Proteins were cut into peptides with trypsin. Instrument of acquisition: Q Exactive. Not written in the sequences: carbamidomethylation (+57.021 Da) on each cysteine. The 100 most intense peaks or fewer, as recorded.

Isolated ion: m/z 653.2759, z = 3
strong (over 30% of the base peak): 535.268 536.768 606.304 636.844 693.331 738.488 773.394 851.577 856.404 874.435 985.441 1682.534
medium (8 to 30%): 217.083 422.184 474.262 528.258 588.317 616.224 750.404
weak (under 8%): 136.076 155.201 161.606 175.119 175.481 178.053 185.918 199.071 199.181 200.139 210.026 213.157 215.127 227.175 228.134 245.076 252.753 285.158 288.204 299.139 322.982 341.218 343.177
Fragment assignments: 175.12 = y1 +R, 422.18 = y3 +SC, 535.27 = y4 +I, 606.30 = y5 +A, 693.33 = y6 +S, 856.40 = y7 +Y, 985.44 = y8 +E, 245.08 = b2 +DE, 217.08 = a2, 136.08 = imm(Y)
Rank 1: DESSYYDLEYSAISCR [99%]
Formula: C83H120N20O33S | Monoisotopic mass: 1956.8047 Da | Share of listed intensity explained: 43% | Bond coverage: 8 of 15 | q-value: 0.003 | Specificity: one end was not made by the enzyme | Residues whose order the peaks leave open: D1-E2, S3-L8, S14-C15